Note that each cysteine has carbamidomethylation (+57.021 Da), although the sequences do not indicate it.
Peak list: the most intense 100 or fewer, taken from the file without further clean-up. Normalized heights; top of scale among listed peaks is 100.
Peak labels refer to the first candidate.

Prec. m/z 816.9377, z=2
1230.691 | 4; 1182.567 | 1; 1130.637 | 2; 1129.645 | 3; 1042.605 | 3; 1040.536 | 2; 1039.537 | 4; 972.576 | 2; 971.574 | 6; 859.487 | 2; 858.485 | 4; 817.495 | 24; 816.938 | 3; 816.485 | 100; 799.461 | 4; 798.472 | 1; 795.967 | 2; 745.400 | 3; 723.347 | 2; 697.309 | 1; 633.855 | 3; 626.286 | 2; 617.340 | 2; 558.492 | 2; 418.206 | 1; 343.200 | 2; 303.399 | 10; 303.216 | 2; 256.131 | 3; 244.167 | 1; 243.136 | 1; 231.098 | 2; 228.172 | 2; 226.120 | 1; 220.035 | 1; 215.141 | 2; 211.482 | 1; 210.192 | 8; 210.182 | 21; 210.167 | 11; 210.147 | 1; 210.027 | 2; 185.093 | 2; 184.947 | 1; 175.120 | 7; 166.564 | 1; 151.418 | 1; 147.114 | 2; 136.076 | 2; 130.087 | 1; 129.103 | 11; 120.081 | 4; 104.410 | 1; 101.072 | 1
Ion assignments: 175.120: y1 +R, 303.216: y2 +K, 617.340: y5 +NAE, 745.400: y6 +Q, 858.485: y7 +L, 971.574: y8 +L, 1042.605: y9 +A, 1129.645: y10 +S, 1230.691: y11 +T, 256.131: b3-H2O, 816.938: prec(2+), 101.072: Imm-Q, 859.487: y7 isotope, 972.576: y8 isotope
Match: ATTETSALLQNAEKR
Confidence: very high
Modified residues: none; Theoretical neutral mass: 1631.8479 Da; Mass error: +7.9 ppm; Bond coverage: 9 of 14; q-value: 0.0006; Protein's organism: Drosophila melanogaster

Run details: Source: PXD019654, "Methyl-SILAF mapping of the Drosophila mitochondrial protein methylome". Species: Drosophila melanogaster. Digestion of the proteins employed trypsin. Tandem mass spectra were obtained by HCD.